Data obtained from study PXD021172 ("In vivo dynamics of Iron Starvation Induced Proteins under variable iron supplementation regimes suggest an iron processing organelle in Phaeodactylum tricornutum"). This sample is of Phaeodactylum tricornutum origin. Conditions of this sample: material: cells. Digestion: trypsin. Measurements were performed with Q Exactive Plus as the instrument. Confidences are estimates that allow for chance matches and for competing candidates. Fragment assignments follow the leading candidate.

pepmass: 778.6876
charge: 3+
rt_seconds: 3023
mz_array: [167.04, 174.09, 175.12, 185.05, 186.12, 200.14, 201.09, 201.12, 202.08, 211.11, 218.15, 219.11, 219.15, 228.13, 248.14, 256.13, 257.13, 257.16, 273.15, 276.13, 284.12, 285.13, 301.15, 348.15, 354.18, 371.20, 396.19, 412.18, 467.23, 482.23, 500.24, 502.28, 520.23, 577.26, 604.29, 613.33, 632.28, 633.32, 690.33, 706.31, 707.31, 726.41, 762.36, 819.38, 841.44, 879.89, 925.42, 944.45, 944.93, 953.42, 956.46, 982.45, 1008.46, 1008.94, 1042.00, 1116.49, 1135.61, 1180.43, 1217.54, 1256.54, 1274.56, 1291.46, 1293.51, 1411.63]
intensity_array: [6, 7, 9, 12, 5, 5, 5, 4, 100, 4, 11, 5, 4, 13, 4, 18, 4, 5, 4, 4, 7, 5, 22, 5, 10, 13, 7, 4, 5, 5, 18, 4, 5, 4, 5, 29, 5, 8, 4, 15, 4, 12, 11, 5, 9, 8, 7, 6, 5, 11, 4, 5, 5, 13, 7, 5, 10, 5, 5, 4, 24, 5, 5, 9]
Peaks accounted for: 202.08 -> b2; 613.33 -> y5; 1274.56 -> y11; 301.15 -> b3; 500.24 -> y4; 706.31 -> y12++; 1008.94 -> y17-NH3++; 371.20 -> y3; 228.13 -> int VQ; 726.41 -> y6; 185.05 -> b2-NH3; 218.15 -> y2; 953.42 -> y16++; 354.18 -> y3-NH3; 1411.63 -> y12; 841.44 -> y7; 879.89 -> y15++; 284.12 -> b3-NH3; 174.09 -> a2; 396.19 -> int LEH(ox); 1116.49 -> y9; 467.23 -> int LEH(ox)A; 201.09 -> int AE; 200.14 -> y2-H2O; 348.15 -> int FAE; 482.23 -> y4-H2O; 1217.54 -> y10; 219.11 -> int FA; 412.18 -> b4-NH3; 201.12 -> y2-NH3; 956.46 -> y8; 273.15 -> a3; 276.13 -> int QF; 248.14 -> int QF-CO; 1256.54 -> y11-H2O
Candidates:
1. SNVQFAEFHGTC(cam)DDILEH(ox)AK (prob. 90%)
Calculated mass: 2333.0383 Da | Bond coverage: 15 of 19 | From protein: NAD(P)-binding domain-containing protein (PTTT1_LOCUS31397, A0A8J9SAC1) | Location: 155-174 | Species: Phaeodactylum tricornutum | Observed mass: 2333.041 Da | Order not shown by the fragments: S1-N2, A6-F8, A19-K20